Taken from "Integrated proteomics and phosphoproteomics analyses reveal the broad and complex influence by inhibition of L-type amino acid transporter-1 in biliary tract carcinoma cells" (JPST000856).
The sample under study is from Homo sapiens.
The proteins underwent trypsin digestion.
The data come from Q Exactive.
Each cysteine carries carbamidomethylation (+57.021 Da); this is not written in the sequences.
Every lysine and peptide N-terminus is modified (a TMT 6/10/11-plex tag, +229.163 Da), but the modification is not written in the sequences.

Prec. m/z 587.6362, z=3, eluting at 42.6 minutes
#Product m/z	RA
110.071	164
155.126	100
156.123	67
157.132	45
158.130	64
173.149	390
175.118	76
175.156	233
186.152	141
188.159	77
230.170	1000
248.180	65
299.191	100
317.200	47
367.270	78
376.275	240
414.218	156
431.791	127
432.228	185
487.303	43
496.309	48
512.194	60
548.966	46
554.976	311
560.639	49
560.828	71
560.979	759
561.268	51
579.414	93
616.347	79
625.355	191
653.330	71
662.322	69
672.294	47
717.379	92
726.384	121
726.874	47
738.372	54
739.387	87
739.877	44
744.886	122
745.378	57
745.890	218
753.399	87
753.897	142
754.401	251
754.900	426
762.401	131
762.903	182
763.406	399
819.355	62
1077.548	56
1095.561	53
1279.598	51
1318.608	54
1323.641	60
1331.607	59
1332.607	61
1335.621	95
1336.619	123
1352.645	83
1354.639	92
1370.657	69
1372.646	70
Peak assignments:
* 230.170 = tag ion
* 554.976 = prec-H3PO4+++
* 376.275 = y1
* 625.355 = y6++
* 414.218 = b2-H3PO4
* 431.791 = y3++
* 616.347 = y6-H2O++
* 367.270 = y2++
* 560.828 = y5++
* 512.194 = b2
* 496.309 = y4++
* 487.303 = y4-H2O++
Matches:
1) S[Phospho]DEEEEKK	0.99
Molecular formula: C63[13C]12H125N13[15N]3O29P
Intensity explained: 27%
Bond coverage: 6 of 7
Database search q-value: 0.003
Measured neutral mass: 1759.887 Da
Peptide ends: one end was not made by the enzyme
Order not shown by the fragments: S1-D2